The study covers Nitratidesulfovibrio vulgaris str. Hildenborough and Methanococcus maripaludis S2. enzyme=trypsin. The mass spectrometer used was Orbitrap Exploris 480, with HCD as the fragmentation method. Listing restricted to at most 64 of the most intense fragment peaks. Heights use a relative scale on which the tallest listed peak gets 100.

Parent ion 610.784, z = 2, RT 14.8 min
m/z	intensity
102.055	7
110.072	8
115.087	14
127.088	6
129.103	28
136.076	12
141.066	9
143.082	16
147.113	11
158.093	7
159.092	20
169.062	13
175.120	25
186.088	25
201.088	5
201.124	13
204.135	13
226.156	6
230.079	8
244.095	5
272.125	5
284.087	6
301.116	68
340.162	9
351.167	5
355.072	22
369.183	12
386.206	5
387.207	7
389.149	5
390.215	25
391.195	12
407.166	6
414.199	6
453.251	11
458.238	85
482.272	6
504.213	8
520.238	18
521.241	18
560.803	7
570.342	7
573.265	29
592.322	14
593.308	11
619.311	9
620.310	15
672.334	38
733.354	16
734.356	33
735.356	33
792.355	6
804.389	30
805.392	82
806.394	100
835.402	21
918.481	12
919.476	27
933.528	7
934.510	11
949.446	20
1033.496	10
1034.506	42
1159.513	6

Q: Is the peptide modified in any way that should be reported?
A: No modifications to list.

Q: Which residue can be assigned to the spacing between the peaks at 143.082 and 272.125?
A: With a residue mass of 129.043, glutamate (E) matches the gap of 129.043.

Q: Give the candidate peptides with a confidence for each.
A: AAENYVDPADR
Match confidence: firm
Not ruled out: -

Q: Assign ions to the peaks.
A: y(1)+ at 175.120, y(4)+ at 458.238, y(5)+ at 573.265, y(6)+ at 672.334, y(7)+ at 835.402, y(8)+ at 949.446, b(2)+ at 143.082, b(3)+ at 272.125, y(1)-NH3+ at 158.093, a(2)+ at 115.087, imm(E) at 102.055, imm(Y) at 136.076
Probable second peptide in the scan: ANDIANVESER, charge 2, m/z 609.29; its peaks: b(2)+ at 186.088, b(3)+ at 301.116, y(3)+ at 391.195, b(4)+ at 414.199, y(4)+ at 520.238, y(5)+ at 619.311, y(6)+ at 733.354, y(7)+ at 804.389